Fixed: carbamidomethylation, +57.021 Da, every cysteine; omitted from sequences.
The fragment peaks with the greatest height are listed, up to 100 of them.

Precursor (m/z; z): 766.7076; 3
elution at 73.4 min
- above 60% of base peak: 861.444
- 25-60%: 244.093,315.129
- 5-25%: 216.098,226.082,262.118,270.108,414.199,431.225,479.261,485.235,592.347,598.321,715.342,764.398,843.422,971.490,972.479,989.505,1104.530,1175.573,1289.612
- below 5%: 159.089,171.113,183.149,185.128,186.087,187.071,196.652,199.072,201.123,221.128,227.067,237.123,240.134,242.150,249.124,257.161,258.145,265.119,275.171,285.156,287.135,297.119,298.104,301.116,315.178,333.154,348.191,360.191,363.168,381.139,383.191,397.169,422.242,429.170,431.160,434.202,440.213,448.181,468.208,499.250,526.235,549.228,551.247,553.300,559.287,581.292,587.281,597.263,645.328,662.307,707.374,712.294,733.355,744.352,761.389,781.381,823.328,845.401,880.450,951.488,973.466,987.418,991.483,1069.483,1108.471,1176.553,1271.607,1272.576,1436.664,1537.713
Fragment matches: y_8+ = 861.444 | b_3+ = 315.129 | b_2+ = 244.093 | y_5+ = 592.347 | y_9-NH3+ = 972.479 | y_4+ = 479.261 | y_10+ = 1104.530 | y_7+ = 764.398 | b_4+ = 414.199 | y_8++ = 431.225 | b_5+ = 485.235 | y_11+ = 1175.573 | y_12+ = 1289.612 | b_6+ = 598.321 | a_2+ = 216.098 | y_9-H2O+ = 971.490 | internal PGD = 270.108 | internal FN = 262.118 | y_9+ = 989.505 | b_2-H2O+ = 226.082 | internal NA = 186.087 | y_6+ = 707.374 | b_5-NH3+ = 468.208 | b_6-NH3+ = 581.292 | b_3-NH3+ = 298.104 | y_2-NH3+ = 258.145 | y_3+ = 422.242 | internal TF-CO = 221.128 | y_2+ = 275.171 | internal PGDLGF = 587.281 | b_7+ = 761.389 | internal FNA = 333.154 | y_13+ = 1436.664 | internal AVA = 242.150 | internal TFN = 363.168 | internal TF = 249.124 | b_7-NH3+ = 744.352 | internal PGDLG = 440.213 | internal YT = 265.119 | b_2-NH3+ = 227.067 | b_3-H2O+ = 297.119 | internal FNAD = 448.181 | internal PGDL = 383.191 | internal NAD = 301.116 | internal AV = 171.113 | y_14+ = 1537.713 | y_12-NH3+ = 1272.576 | internal TFNA = 434.202 | internal ALY = 348.191 | b_4-NH3+ = 397.169 | a_3+ = 287.135 | internal AD = 187.071 | y_2-H2O+ = 257.161 | b_8-NH3+ = 845.401 | b_11-H2O+ = 1176.553 | b_9-H2O+ = 991.483 | internal NADQ = 429.170 | y_12-H2O+ = 1271.607 | internal YT-CO = 237.123 | y_4++ = 240.134 | internal AL = 185.128
Call: NEAVALYTFNADQPGDLGFQK [firm, 99%]
PTMs: none
Monoisotopic mass: 2297.0964 Da
Precursor error: +2.0 ppm
From protein: SH3 domain-containing protein (SMACR_06315, A0A8S9A014)
Organism: Sordaria macrospora
Order not fixed by the main ion series: N1-E2, Q20-K21

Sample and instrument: Species: Sordaria macrospora. Sample conditions: strain: R19027 (wild type); genotype: wild type; genome: PRJNA391581; material: mycelium; time: 7 days; medium: BMM liquid medium; method: trypsin digestion, pH 8. Protease: trypsin.